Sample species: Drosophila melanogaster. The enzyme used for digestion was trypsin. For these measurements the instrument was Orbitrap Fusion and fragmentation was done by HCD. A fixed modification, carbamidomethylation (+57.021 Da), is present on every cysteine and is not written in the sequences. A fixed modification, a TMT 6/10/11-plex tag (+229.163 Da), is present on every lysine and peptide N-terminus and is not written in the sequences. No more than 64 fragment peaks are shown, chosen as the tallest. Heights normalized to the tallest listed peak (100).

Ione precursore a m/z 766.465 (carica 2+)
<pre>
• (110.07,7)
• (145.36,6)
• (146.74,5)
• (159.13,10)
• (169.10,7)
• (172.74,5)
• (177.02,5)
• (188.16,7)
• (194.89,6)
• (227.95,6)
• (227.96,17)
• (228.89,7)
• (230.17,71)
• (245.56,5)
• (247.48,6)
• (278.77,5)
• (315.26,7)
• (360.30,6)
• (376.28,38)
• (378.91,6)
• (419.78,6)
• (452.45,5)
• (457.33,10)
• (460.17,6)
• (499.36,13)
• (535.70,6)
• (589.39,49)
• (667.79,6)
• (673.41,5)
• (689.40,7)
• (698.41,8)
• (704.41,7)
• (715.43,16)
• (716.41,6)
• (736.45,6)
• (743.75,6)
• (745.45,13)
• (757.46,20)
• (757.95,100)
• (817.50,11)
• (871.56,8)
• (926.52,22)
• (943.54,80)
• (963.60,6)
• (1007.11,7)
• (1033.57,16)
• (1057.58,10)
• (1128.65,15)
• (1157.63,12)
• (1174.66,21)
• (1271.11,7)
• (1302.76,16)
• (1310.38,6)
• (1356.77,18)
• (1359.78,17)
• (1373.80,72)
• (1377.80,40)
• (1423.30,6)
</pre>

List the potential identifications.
{"LRSEIDNVK": "99%"}

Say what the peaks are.
ion	m/z
y1	376.28
y3	589.39
y4	704.41
y5	817.50
y7	1033.57
b2	499.36
b4	715.43
b6	943.54
b7	1057.58
y2-H2O	457.33
b4-NH3	698.41
b6-NH3	926.52
a1	315.26
precursor-H2O^2	757.46
precursor-NH3^2	757.95
whole tag	230.17